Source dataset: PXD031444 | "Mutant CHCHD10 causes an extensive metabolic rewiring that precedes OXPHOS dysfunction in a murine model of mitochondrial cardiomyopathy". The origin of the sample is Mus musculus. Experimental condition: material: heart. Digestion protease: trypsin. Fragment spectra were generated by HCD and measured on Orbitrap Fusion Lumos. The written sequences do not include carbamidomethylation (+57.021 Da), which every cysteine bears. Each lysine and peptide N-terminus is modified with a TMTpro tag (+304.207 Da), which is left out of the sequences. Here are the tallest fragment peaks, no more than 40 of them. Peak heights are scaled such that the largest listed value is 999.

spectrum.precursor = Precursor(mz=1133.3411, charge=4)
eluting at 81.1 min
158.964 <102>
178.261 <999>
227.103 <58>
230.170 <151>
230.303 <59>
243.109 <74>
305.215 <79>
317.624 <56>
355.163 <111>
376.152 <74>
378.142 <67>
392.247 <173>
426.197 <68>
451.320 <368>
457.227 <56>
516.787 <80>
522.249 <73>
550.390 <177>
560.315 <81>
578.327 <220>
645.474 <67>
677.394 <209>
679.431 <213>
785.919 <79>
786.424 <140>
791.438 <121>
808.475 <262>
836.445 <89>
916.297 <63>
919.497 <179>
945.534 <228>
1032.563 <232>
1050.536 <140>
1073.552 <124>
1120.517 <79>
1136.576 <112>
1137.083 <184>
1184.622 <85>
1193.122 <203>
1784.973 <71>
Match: SWVNQMESQTGEASKLPYDVTPEQALSHEEVK (prob. 99%)
Mods: only the fixed ones | Elemental formula: C180[13C]21H316N44[15N]6O65S | Intensity explained: 68% | Order taken from the database: E7-K15, P17-V20, P22-L26
Fragment matches: PE internal 227.10, NQ internal 243.11, tag ion 305.22, PEQ internal 355.16, PYD internal 376.15, b1 392.25, PEQA internal 426.20, y1 451.32, y6²⁺ 516.79, y2 550.39, b2-H2O 560.32, b2 578.33, b3 677.39, y3 679.43, y11²⁺ 785.92, y11²⁺ M+1 786.42, b4 791.44, y4 808.48, y12²⁺ 836.45, b5 919.50, y5 945.53, y6 1032.56, b6 1050.54, y16²⁺ 1073.55, b15²⁺ 1136.58, b15²⁺ M+1 1137.08, b16²⁺ 1193.12